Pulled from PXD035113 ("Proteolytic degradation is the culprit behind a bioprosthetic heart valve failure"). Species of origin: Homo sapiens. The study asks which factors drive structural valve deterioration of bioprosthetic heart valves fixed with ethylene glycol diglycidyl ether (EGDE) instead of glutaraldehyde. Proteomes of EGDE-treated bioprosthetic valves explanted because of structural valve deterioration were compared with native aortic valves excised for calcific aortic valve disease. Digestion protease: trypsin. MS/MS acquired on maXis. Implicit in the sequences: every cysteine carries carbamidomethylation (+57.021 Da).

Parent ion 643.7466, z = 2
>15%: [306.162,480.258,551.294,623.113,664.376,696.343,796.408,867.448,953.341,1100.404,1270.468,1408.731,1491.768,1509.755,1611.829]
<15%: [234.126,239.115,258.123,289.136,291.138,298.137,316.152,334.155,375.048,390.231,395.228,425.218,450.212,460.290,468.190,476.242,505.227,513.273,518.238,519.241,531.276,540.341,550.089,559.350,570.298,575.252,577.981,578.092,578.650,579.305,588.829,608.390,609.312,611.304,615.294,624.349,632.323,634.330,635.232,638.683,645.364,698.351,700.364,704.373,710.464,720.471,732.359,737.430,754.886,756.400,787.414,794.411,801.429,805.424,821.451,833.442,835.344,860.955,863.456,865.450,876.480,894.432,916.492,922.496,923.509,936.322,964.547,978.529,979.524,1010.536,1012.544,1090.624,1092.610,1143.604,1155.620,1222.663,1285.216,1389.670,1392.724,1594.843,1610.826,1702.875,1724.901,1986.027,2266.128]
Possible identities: none found
Neutral mass: 1285.479 Da